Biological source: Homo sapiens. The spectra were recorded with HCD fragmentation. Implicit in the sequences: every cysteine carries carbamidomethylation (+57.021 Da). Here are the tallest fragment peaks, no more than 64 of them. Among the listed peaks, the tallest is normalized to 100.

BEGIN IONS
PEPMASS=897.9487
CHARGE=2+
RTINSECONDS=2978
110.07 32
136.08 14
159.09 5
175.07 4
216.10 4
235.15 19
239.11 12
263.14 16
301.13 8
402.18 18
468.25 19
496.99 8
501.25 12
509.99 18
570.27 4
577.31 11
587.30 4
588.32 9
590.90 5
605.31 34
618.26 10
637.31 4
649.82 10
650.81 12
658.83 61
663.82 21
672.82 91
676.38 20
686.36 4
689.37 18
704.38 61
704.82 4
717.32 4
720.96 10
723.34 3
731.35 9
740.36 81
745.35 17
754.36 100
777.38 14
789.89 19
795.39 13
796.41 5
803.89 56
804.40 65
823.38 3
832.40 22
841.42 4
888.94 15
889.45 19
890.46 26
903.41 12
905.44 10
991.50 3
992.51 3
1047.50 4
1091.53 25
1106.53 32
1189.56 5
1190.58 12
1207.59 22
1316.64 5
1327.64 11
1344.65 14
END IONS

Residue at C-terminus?
Leucine or isoleucine [L/I].

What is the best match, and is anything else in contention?
[-17.0265]-QKLDHVWTDTHYVGL [0.99]

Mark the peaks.
754.36 b12 2+, 672.82 b11 2+, 804.40 y7, 704.38 b6, 803.89 b13 2+, 605.31 b5, 1106.53 b9, 110.07 imm H, 890.46 b7, 1091.53 y9, 832.40 b14 2+, 1207.59 b10, 663.82 b11-H2O 2+, 676.38 a6, 889.45 parent-NH3 2+, 468.25 b4, 235.15 int(YV-CO), 689.37 y6, 402.18 int(THY), 745.35 b12-H2O 2+, 263.14 int(YV), 888.94 parent-H2O 2+, 136.08 imm Y, 1344.65 b11, 795.39 b13-NH3 2+, 239.11 int(TH), 1190.58 y10, 501.25 int(THYV), 1327.64 y11, 577.31 a5, 905.44 y8, 588.32 y5, 301.13 int(HY), 1189.56 b10-H2O, 159.09 imm W, 1316.64 a11, 686.36 b6-H2O, 587.30 b5-H2O, 823.38 b14-H2O 2+, 992.51 b8 13C, 991.50 b8